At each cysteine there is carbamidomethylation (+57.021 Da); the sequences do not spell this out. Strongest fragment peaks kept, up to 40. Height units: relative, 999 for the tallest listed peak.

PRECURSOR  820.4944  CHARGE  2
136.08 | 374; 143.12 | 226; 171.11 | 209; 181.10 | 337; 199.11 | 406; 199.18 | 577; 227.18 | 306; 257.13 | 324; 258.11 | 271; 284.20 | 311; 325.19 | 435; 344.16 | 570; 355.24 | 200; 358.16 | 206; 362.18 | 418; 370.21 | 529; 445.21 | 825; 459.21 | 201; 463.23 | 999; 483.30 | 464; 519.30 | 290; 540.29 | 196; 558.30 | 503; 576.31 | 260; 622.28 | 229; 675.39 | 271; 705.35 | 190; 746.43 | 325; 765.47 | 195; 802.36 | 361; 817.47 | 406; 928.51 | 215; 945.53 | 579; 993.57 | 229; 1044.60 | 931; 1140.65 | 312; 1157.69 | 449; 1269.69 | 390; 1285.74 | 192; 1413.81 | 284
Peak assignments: {"y5": 519.30, "y7": 675.39, "y8": 746.43, "y9": 817.47, "y10": 945.53, "y11": 1044.60, "y12": 1157.69, "y13": 1285.74, "y15": 1413.81, "b2": 227.18, "b3": 284.20, "b4": 355.24, "b5": 483.30, "y10-17": 928.51, "a2": 199.18, "int IG-28": 143.12, "int IG": 171.11, "int GAQ": 257.13, "int IGAQ": 370.21}
Matches: {"IIGAQIVQAAGVALGMK": "near certain, 99%"}
PTMs: none
Mass error: +15.3 ppm
Matched intensity: 47%
From protein: Pyruvate dehydrogenase E1 component subunit alpha (pdhA, A0AAW9K911)
Protein positions: 145-161
Protein's organism: Carnobacterium maltaromaticum
Neutral mass: 1638.974 Da
Termini: one end was not made by the enzyme

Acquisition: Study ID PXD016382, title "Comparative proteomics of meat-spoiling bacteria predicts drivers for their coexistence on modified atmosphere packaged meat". Conditions of this sample: material: bacterial cells; medium: meat simulation medium; time: exponential growth phase. Digestion was done with trypsin. The measurements used Q Exactive HF-X as the mass spectrometer and HCD for fragmentation.